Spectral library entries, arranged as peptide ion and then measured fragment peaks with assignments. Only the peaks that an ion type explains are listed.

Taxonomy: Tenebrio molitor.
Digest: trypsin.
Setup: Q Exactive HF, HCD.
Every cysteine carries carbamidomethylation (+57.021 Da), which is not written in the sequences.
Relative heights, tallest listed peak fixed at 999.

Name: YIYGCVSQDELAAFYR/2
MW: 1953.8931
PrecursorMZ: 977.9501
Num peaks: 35
120.081 102 Imm-F
133.043 177 Imm-C(cam)
136.076 748 Imm-Y
175.119 280 y1
216.098 30 internal SQ
218.060 86 internal GC
221.092 68 internal YG
232.111 79 internal CV-CO
249.159 872 a2
260.106 40 internal CV
277.154 436 b2
315.166 32 internal VSQ
317.128 42 internal GCV
321.154 30 y2-NH3
334.176 30 internal IYG
338.181 152 y2
358.163 36 internal DEL
381.122 356 internal YGC
440.219 51 b3
485.250 199 y3
497.239 51 b4
556.287 201 y4
627.327 217 y5
740.411 174 y6
869.454 280 y7
984.478 280 y8
1094.529 38 y9-H2O
1095.509 62 y9-NH3
1112.533 187 y9
1181.555 38 y10-H2O
1199.568 999 y10
1298.637 319 y11
1458.671 135 y12
1515.690 370 y13
1678.752 260 y14
Confidence: 99%